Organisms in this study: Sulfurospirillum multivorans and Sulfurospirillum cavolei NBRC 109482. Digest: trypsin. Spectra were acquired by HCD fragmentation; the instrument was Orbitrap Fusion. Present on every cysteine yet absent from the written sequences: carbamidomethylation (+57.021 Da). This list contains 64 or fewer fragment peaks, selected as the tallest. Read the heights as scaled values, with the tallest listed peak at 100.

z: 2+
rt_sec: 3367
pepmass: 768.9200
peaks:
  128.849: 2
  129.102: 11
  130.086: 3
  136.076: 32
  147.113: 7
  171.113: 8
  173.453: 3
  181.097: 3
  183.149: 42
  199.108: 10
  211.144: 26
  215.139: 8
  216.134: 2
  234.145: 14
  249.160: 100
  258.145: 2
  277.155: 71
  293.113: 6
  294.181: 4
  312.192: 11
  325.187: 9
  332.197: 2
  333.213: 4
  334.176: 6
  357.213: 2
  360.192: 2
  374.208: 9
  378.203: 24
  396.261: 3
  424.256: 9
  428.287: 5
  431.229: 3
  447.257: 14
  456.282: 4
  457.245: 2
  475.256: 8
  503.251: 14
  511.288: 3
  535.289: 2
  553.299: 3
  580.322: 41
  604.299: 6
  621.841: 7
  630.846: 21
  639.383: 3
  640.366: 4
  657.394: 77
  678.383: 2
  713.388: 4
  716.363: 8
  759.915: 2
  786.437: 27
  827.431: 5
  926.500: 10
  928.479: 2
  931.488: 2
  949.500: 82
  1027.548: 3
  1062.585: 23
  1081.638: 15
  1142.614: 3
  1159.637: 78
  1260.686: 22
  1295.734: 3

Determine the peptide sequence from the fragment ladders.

Precursor m/z 768.9200 at 2+ works out to 1535.825 Da neutral mass.

Series: y; read from: C-terminus; start: water plus a proton (19.018):
y1 147.113: +128.095 = K
y2 234.145: +87.032 = S
y3 333.213: +99.068 = V
y4 447.257: +114.044 = N
y6 657.394: +210.137 = maybe L/I + P; order not shown
y7 786.437: +129.043 = E
y8 949.500: +163.063 = Y
y9 1062.585: +113.085 = L/I
y10 1159.637: +97.052 = P
y11 1260.686: +101.049 = T
MH+ minus the last y ion: 276.15 = maybe L/I + Y; order not shown

For the b series, read from the N-terminus and start from a proton (1.007):
b2 277.155: +276.148 = maybe L/I + Y; order not shown
b3 378.203: +101.048 = T
b4 475.256: +97.053 = P

Sequence with mass gaps: <276.148>TPLYE<210.137>NVSK. Read L as L or I.

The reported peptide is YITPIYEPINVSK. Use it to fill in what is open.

Gap 276.148 -> YI (276.147)
Gap 210.137 -> PI (210.137)
Total: 1535.824 Da calculated, 1535.825 Da from the precursor.

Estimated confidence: 99%
Fragment ions:
* 129.102 = y1-H2O+
* 130.086 = y1-NH3+
* 136.076 = imm(Y)
* 147.113 = y1+
* 171.113 = int. TP-CO
* 181.097 = int. TP-H2O
* 183.149 = int. PI-CO
* 199.108 = int. TP
* 211.144 = int. PI
* 215.139 = int. IT
* 216.134 = y2-H2O+
* 234.145 = y2+
* 249.160 = a2+
* 277.155 = b2+
* 293.113 = int. YE
* 294.181 = int. ITP-H2O
* 312.192 = int. ITP
* 325.187 = int. PIN
* 333.213 = y3+
* 360.192 = b3-H2O+
* 374.208 = int. PIY
* 378.203 = b3+
* 424.256 = int. PINV
* 447.257 = y4+
* 457.245 = b4-H2O+
* 475.256 = b4+
* 503.251 = int. PIYE
* 511.288 = int. PINVS
* 580.322 = y10++
* 621.841 = y11-H2O++
* 630.846 = y11++
* 639.383 = y6-H2O+
* 640.366 = y6-NH3+
* 657.394 = y6+
* 678.383 = y12-H2O++
* 713.388 = int. PIYEPI
* 759.915 = p-H2O++
* 786.437 = y7+
* 931.488 = y8-H2O+
* 949.500 = y8+
* 1062.585 = y9+
* 1142.614 = y10-NH3+
* 1159.637 = y10+
* 1260.686 = y11+
Probably mixed in: KIDVPNLLQLQQK, 2+, precursor 768.96. Ions: b3+ 357.213, b4+ 456.282, y9+ 1081.638, y11+ 1295.734